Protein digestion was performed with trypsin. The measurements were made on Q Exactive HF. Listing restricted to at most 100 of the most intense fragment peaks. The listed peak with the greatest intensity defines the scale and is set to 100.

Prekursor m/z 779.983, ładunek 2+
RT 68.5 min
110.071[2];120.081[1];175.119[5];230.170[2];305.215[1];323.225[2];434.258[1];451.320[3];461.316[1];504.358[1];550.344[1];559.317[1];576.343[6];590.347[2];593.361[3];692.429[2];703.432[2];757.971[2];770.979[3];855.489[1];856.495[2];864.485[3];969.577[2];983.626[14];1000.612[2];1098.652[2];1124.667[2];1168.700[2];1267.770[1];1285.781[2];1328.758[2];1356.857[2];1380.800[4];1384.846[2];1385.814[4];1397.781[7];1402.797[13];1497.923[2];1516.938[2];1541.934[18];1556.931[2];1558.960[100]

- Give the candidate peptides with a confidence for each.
  [+304.2071]-RDPTLLVSVVR
Conf.: high, 99%

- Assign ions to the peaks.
  y1 at 175.119 | intact tag at 305.215 | b1 at 461.316 | b7(2+) at 550.344 | b2-17 at 559.317 | b2 at 576.343 | precursor-18(2+) at 770.979 | y9 at 983.626 | b6 at 1000.612 | y10 at 1098.652 | b8-18 at 1168.700 | b9-18 at 1267.770 | b9 at 1285.781 | a10 at 1356.857 | b10 at 1384.846 | precursor at 1558.960

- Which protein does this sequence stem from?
  Exocyst complex component 3 (Exoc3, Q62825), residues 214 to 224.

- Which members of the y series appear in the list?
  y1, y9 and y10.

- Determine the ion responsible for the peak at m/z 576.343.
  Ion: b2. m/z: 576.343. Corresponds to the first 2 residues (RD), charge 1+.

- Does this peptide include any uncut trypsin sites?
  1, located after R1.